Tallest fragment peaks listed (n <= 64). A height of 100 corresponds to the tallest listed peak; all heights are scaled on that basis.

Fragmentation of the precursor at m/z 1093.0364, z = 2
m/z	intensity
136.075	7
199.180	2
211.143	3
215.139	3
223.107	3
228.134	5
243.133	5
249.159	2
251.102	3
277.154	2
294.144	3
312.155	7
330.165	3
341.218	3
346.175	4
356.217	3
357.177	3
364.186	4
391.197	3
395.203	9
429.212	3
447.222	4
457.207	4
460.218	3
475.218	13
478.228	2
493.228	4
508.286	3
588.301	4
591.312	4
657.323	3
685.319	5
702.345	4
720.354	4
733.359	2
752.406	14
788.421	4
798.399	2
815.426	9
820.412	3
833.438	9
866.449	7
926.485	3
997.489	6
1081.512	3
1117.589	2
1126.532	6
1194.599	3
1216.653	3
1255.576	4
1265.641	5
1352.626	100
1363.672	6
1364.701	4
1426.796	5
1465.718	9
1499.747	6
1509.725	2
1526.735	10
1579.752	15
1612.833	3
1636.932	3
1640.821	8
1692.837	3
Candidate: ELSYLNLPEEMNPFLGYR
Assignment confidence: 99%
Modified residues: none
Formula: C100H149N23O30S
Monoisotopic mass: 2184.0561 Da
Explained intensity: 72%
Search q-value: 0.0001
Order taken from the database: E1-L2, P13-F14, G16-R18
Fragment annotation: 136.075 -> Imm-Y | 211.143 -> internal LP | 215.139 -> a2 | 223.107 -> internal SY-CO | 228.134 -> internal LN | 243.133 -> b2 | 249.159 -> internal YL-CO | 251.102 -> internal SY | 277.154 -> internal YL | 312.155 -> b3-H2O | 330.165 -> b3 | 341.218 -> internal LNL | 346.175 -> internal LSY-H2O | 364.186 -> internal LSY | 391.197 -> internal YLN | 395.203 -> y3 | 475.218 -> b4-H2O | 478.228 -> internal SYLN | 493.228 -> b4 | 508.286 -> y4 | 588.301 -> b5-H2O | 702.345 -> b6-H2O | 720.354 -> b6 | 733.359 -> y12++ | 752.406 -> y6 | 815.426 -> b7-H2O | 833.438 -> b7 | 866.449 -> y7 | 997.489 -> y8 | 1126.532 -> y9 | 1255.576 -> y10 | 1352.626 -> y11 | 1465.718 -> y12 | 1579.752 -> y13 | 1692.837 -> y14
Another precursor seems to contribute: IIELTNHYGAHNYLPLPIVISEAEGVWVK (3+, m/z 1092.59): 356.217 -> b3 | 1117.589 -> y10 | 1216.653 -> y11 | 1363.672 -> b12 | 1426.796 -> y13 | 1526.735 -> b13 | 1636.932 -> y15

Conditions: Origin (species): Staphylococcus aureus. Sample conditions: extract: insoluble protein fraction, trypsin digest. The digest was prepared with trypsin. The mass spectrometer was Q Exactive.